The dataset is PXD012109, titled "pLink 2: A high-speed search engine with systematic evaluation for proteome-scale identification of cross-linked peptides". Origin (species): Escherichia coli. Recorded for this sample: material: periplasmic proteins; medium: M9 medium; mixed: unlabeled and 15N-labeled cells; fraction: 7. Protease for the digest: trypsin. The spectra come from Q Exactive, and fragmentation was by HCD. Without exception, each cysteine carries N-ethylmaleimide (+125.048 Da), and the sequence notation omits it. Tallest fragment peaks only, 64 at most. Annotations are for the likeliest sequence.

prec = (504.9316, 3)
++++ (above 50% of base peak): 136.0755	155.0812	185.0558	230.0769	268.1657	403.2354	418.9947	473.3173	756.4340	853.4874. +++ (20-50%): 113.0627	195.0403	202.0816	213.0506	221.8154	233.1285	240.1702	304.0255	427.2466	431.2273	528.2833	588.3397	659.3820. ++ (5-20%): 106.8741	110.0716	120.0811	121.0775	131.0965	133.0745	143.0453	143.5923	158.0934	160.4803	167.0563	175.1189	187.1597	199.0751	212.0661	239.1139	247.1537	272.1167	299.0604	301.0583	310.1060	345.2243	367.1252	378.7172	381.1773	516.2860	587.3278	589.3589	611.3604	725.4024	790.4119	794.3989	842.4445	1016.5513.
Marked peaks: 473.3173 (y(4)); 588.3397 (y(5) +D); 659.3820 (y(6) +A); 756.4340 (y(7) +P); 378.7172 (y(7)^2); 853.4874 (y(8) +P); 427.2466 (y(8)^2); 1016.5513 (y(9) +Y); 230.0769 (b(2) +DN); 212.0661 (b(2)-H2O); 213.0506 (b(2)-NH3); 310.1060 (b(3)-NH3); 367.1252 (b(4)-NH3); 202.0816 (a(2)); 268.1657 (PGI internal); 381.1773 (PPAD internal); 431.2273 (PGIY internal); 528.2833 (PGIYP internal); 136.0755 (Imm-Y)
Rank 1: DNPGIYPPADVRAK
ID confidence: 99%
PTMs: none
Bond coverage: 7 of 13
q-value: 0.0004
Precursor neutral mass: 1511.773 Da